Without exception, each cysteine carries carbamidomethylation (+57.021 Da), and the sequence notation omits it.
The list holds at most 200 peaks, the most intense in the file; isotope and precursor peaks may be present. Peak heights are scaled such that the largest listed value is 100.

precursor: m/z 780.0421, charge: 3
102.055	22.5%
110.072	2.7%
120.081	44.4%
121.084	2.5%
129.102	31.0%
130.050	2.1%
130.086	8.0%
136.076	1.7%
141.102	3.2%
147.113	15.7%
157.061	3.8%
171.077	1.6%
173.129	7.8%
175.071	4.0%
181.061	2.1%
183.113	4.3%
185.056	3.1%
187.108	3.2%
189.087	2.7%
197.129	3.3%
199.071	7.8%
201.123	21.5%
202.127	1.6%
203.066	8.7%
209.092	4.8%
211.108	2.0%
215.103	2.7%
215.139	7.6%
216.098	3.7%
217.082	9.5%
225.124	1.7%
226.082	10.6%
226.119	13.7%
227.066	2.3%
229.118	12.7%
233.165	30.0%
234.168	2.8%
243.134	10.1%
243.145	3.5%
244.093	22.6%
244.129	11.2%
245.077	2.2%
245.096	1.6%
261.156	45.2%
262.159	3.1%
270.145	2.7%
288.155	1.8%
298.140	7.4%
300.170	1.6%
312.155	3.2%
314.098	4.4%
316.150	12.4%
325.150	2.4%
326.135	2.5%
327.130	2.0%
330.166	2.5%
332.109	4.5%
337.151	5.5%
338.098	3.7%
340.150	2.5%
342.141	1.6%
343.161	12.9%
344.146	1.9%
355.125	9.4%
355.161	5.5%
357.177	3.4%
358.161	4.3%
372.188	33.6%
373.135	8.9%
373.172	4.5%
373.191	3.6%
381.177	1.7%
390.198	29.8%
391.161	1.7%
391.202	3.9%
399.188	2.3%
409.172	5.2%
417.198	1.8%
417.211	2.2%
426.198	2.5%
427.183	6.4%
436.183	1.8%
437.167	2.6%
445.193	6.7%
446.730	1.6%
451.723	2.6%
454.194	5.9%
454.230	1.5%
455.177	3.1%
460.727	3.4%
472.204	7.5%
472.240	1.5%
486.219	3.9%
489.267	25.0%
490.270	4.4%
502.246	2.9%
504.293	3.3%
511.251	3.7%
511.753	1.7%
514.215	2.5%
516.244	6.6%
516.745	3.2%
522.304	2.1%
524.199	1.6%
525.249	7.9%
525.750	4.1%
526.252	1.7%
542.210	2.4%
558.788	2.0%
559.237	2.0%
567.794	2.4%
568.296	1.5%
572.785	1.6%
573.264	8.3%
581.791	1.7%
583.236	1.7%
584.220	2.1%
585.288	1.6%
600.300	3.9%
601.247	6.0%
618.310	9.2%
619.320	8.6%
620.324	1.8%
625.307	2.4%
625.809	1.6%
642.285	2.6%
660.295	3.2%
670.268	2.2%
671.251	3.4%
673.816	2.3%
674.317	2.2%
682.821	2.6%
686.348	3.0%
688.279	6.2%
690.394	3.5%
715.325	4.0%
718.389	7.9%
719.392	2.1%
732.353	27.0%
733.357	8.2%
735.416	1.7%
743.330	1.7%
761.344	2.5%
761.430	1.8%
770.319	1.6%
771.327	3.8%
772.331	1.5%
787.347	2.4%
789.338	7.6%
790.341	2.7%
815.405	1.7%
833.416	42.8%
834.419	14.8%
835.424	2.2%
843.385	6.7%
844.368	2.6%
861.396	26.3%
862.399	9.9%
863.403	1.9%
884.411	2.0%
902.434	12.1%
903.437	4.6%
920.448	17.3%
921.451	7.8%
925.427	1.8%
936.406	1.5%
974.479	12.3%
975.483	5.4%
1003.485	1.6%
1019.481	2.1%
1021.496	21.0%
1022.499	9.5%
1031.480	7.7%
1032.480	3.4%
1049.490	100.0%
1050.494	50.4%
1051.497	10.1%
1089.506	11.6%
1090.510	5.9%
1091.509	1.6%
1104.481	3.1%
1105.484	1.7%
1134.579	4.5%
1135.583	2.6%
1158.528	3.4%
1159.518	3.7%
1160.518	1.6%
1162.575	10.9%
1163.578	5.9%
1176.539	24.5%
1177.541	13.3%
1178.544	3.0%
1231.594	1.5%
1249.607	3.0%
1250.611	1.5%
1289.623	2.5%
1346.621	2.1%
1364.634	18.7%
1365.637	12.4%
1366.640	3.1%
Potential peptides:
1) FLSRDVDSEISDLENEVENK 0.99
Theoretical neutral mass: 2337.0972 Da | Matched intensity: 81% | Taxon: Homo sapiens | Residues whose order the peaks leave open: F1-R4, D5-V6, E18-N19
Ion assignments: 102.055 immonium E, 120.081 immonium F, 121.084 immonium F isotope, 129.102 y1-H2O, 130.086 y1-NH3, 147.113 y1, 173.129 int(LS-CO), 175.071 int(DS-CO), 183.113 int(LS-H2O), 185.056 int(DS-H2O), 187.108 int(DV-CO), 189.087 int(SE-CO), 199.071 int(SE-H2O), 201.123 int(LS), 202.127 int(LS) isotope, 203.066 int(DS), 215.103 int(DV), 215.139 int(EI-CO), 216.098 int(EN-CO), 217.082 int(SE), 225.124 int(EI-H2O), 226.082 int(EN-H2O), 229.118 int(DL), 233.165 a2, 234.168 a2 isotope, 243.134 int(EI), 243.145 y2-H2O, 244.093 int(EN), 244.129 y2-NH3, 245.096 int(EN) isotope, 298.140 int(ISD-H2O), 312.155 int(SEI-H2O), 314.098 int(DSE-H2O), 316.150 int(ISD), 325.150 int(NEV-H2O), 330.166 int(SEI), 332.109 int(DSE), 340.150 int(DLE-H2O), 343.161 int(NEV), 355.125 int(ENE-H2O), 357.177 int(LEN), 358.161 int(DLE), 372.188 y3-H2O, 373.135 int(ENE), 373.172 y3-NH3, 373.191 y3-H2O isotope, 390.198 y3, 391.202 y3 isotope, 417.198 int(SEIS), 417.211 b7(2+), 445.193 int(DSEI), 451.723 b8-H2O(2+), 460.727 b8(2+), 472.204 int(DLEN), 472.240 y4-NH3, 486.219 int(LENE), 489.267 y4, 490.270 y4 isotope, 504.293 b4, 516.244 b9-H2O(2+), 516.745 b9-H2O(2+) isotope, 525.249 b9(2+), 525.750 b9(2+) isotope, 526.252 b9(2+) 2nd isotope, 572.785 b10-H2O(2+), 581.791 b10(2+), 600.300 y5-H2O, 618.310 y5, 625.307 b11(2+), 625.809 b11(2+) isotope, 673.816 b12-H2O(2+), 674.317 b12-H2O(2+) isotope, 682.821 b12(2+), 690.394 a6, 715.325 y6-NH3, 718.389 b6, 719.392 b6 isotope, 732.353 y6, 733.357 y6 isotope, 815.405 b7-H2O, 833.416 b7, 834.419 b7 isotope, 835.424 b7 2nd isotope, 843.385 y7-H2O, 844.368 y7-NH3, 861.396 y7, 862.399 y7 isotope, 863.403 y7 2nd isotope, 902.434 b8-H2O, 903.437 b8-H2O isotope, 920.448 b8, 921.451 b8 isotope, 925.427 b16(2+), 974.479 y8, 975.483 y8 isotope, 1021.496 a9, 1022.499 a9 isotope, 1031.480 b9-H2O, 1032.480 b9-H2O isotope, 1049.490 b9, 1050.494 b9 isotope, 1051.497 b9 2nd isotope, 1089.506 y9, 1090.510 y9 isotope, 1091.509 y9 2nd isotope, 1134.579 a10, 1135.583 a10 isotope, 1158.528 y10-H2O, 1159.518 y10-NH3, 1160.518 y10-NH3 isotope, 1162.575 b10, 1163.578 b10 isotope, 1176.539 y10, 1177.541 y10 isotope, 1178.544 y10 2nd isotope, 1231.594 b11-H2O, 1249.607 b11, 1250.611 b11 isotope, 1289.623 y11, 1346.621 b12-H2O, 1364.634 b12, 1365.637 b12 isotope, 1366.640 b12 2nd isotope

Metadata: The analysed material came from Homo sapiens. The sample: material: T lymphocyte nuclei; extract: TiO2 phosphopeptide enrichment; silac mix: resting vs IL-2 stimulated 5 min. Digestion was done with trypsin. The peptide ions were fragmented by HCD.